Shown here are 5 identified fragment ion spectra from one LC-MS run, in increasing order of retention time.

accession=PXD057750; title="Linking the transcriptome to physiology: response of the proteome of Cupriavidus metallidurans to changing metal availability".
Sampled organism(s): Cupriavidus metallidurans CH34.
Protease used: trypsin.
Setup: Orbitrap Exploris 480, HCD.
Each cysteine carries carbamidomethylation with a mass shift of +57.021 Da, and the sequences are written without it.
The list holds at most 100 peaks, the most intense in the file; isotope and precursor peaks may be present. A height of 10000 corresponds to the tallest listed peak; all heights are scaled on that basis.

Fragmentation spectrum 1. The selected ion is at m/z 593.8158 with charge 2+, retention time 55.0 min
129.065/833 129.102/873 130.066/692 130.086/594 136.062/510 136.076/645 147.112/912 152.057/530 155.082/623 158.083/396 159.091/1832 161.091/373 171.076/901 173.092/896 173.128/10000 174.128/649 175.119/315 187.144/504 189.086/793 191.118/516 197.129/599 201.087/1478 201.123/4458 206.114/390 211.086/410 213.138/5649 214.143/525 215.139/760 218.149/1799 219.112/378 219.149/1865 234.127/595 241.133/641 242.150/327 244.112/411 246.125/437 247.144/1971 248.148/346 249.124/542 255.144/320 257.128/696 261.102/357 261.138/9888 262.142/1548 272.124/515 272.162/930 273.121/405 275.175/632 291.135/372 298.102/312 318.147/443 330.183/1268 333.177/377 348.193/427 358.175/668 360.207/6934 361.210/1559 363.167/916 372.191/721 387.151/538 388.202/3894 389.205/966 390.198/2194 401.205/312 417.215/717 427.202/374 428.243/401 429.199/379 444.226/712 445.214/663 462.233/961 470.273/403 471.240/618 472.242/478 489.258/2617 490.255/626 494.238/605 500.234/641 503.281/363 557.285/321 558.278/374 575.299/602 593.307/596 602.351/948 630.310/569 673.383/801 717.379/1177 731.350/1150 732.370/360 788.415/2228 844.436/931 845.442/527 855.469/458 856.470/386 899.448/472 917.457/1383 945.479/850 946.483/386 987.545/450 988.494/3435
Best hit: GALTLTCPTPR
Conf.: 90%
Monoisotopic mass: 1185.6176 Da
Share of listed intensity explained: 6%
Protein's organism: Cupriavidus metallidurans
Fragment ions:
b2	129.07
y1	175.12
b3	242.15
y2-NH3	255.14
y4	470.27
y5	630.31
y6	731.35
y7	844.44
y7+i	845.44
y8	945.48
y8+i	946.48
Another precursor seems to contribute: SLAEADLVGDAK/2 at m/z 594.81, with y1 147.11, b2 201.12, y2 218.15, b3 272.16, y3 333.18, y4 390.20, b4 401.21, b5 472.24, y6 602.35, y7 717.38, y8 788.42, y9 917.46, y10 988.49

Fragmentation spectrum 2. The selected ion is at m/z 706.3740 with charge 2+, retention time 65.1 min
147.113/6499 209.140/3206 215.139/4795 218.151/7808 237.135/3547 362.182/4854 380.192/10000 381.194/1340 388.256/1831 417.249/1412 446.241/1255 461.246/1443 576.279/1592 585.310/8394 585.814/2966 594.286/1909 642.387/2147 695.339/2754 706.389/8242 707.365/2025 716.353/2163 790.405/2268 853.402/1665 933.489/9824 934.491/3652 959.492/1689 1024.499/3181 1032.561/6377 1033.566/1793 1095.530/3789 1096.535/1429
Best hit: EIHVDTLTDAVAK
Conf.: 99%
Monoisotopic mass: 1410.7355 Da
Share of listed intensity explained: 83%
Protein's organism: Cupriavidus metallidurans
Fragment ions:
y1	147.11
internal HV-CO	209.14
a2	215.14
y2	218.15
internal HV	237.14
b3-H2O	362.18
b3	380.19
b3+i	381.19
y4	388.26
b8-H2O^2	446.24
b4-H2O	461.25
b5-H2O	576.28
y11^2	585.31
y11^2+i	585.81
b5	594.29
b6	695.34
b7-H2O	790.41
y9	933.49
y9+i	934.49
b9	1024.50
y10	1032.56
y10+i	1033.57
b10	1095.53
b10+i	1096.54

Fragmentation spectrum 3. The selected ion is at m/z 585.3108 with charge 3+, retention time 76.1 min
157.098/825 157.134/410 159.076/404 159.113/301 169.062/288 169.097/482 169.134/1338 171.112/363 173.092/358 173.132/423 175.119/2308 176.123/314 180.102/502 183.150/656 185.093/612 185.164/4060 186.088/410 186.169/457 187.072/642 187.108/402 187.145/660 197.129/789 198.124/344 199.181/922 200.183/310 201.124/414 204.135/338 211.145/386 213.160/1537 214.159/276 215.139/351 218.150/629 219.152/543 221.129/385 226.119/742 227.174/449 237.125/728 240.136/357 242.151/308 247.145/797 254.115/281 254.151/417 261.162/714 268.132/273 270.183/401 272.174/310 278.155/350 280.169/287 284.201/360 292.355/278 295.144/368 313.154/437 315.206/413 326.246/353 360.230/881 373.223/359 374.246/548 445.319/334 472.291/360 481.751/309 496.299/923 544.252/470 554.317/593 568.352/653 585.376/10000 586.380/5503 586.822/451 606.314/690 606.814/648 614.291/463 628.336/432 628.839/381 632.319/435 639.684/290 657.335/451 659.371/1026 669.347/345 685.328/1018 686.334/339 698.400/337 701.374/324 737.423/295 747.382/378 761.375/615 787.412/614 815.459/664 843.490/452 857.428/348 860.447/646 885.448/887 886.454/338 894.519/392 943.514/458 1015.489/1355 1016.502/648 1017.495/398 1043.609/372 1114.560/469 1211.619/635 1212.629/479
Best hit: LVGVSSPVGTAELHEMK
Conf.: 99%
Monoisotopic mass: 1752.9080 Da
Share of listed intensity explained: 18%
Protein's organism: Cupriavidus metallidurans
Fragment ions:
a2	185.16
a2+i	186.17
b2	213.16
internal PVG	254.15
b3	270.18
y2	278.16
y4	544.25
y11^2	606.31
y11^2+i	606.81
y5	657.34
y7	857.43
y9	1015.49
y10	1114.56
y11	1211.62
y11+i	1212.63

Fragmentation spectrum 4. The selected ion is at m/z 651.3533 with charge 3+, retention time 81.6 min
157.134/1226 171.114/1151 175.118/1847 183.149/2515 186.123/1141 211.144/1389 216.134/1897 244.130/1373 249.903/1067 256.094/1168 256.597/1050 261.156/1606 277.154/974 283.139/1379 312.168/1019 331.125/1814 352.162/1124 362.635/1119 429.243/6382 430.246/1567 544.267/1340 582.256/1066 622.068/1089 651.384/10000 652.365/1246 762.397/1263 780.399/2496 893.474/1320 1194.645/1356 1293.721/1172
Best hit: SKGGSEIVTSILHVDPANK
Conf.: 90%
Monoisotopic mass: 1951.0375 Da
Share of listed intensity explained: 51%
Protein's organism: Cupriavidus metallidurans
Fragment ions:
internal KG	186.12
b2	216.13
y2-NH3	244.13
y2	261.16
internal PAN	283.14
b4-H2O	312.17
internal GGSE	331.13
internal HVD	352.16
y4	429.24
y4+i	430.25
y5	544.27
b15^2	762.40
y7	780.40
y8	893.47
y11	1194.65
y12	1293.72

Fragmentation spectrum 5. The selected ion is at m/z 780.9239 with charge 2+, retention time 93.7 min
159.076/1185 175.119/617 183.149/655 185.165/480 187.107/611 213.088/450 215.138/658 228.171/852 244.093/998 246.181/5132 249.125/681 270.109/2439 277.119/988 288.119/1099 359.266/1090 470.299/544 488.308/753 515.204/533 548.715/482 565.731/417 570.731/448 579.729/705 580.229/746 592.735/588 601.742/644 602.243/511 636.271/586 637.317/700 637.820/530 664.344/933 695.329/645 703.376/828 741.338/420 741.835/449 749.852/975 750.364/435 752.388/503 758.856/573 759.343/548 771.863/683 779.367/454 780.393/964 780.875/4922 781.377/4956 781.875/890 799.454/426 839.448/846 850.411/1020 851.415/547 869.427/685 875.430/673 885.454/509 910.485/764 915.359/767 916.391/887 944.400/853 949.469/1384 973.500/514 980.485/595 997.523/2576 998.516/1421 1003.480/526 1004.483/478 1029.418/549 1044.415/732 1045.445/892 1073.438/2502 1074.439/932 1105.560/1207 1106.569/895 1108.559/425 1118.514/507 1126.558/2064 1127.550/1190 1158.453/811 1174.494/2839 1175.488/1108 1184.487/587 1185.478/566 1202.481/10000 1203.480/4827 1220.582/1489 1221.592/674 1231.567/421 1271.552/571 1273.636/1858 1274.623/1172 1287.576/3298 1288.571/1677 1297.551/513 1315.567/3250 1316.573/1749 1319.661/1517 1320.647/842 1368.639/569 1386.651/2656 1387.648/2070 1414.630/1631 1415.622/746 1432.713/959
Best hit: KLVDGVVADIMTSGR
Conf.: 90%
Monoisotopic mass: 1559.8341 Da
Share of listed intensity explained: 8%
Protein's organism: Cupriavidus metallidurans
Fragment ions:
y1	175.12
y6	664.34
y8	850.41
y8+i	851.42
y9	949.47
y11	1105.56
y11+i	1106.57
y12	1220.58
y12+i	1221.59
y13	1319.66